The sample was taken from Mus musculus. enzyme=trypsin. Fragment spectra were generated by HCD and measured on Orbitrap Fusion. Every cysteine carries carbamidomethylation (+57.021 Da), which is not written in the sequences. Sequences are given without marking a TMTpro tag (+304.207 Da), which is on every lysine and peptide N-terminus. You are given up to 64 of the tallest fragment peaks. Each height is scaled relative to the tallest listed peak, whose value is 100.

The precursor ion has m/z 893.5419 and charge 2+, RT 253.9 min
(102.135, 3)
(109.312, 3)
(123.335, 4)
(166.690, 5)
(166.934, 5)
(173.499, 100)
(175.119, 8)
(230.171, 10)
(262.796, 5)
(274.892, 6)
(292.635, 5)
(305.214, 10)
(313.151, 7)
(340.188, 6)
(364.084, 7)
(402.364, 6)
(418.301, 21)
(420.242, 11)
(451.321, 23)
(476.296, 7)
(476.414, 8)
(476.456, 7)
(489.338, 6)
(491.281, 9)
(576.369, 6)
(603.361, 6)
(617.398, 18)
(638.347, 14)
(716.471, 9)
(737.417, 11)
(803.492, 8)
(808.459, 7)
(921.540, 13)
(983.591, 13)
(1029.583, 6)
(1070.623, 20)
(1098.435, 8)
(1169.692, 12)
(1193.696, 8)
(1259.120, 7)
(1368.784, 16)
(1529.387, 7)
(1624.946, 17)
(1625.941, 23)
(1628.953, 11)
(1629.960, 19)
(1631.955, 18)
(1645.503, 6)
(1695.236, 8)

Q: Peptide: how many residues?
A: 14 residues.

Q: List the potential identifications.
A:
  LAQVSPELVLASVR (99%)

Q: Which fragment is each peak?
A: b1 at 418.301, y10 at 1070.623, b3 at 617.398, y13 at 1368.784, y9 at 983.591, y11 at 1169.692, cleaved tag at 305.214, b4 at 716.471, y1 at 175.119, b5 at 803.492, b2 at 489.338, int PEL at 340.188, b7 at 1029.583
Probable co-eluting peptide: DAFVAIVQSVK, charge 2, m/z 893.04; its peaks: y1 at 451.321, b2 at 491.281, b3 at 638.347, b4 at 737.417, b5 at 808.459, b6 at 921.540